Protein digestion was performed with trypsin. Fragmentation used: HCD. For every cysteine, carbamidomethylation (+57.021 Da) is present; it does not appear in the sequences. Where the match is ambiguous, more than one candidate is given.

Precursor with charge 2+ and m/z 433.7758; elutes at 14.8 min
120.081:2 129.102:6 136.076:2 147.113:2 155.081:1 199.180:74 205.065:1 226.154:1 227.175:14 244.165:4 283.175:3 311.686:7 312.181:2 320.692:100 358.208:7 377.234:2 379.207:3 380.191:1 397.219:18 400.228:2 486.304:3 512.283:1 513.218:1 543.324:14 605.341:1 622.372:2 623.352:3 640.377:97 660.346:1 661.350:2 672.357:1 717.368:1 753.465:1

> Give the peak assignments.
129.102 is y1-H2O, 147.113 is y1, 155.081 is int(PG), 199.180 is a2, 226.154 is y2-H2O, 227.175 is b2, 244.165 is y2, 283.175 is int(PGK), 312.181 is y6-NH3(2+), 320.692 is y6(2+), 358.208 is y3, 377.234 is y7(2+), 397.219 is int(PGKN), 486.304 is y4, 543.324 is y5, 623.352 is y6-NH3, 640.377 is y6, 753.465 is y7

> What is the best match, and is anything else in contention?
1. LIPGKNPK | almost certain

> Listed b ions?
b2.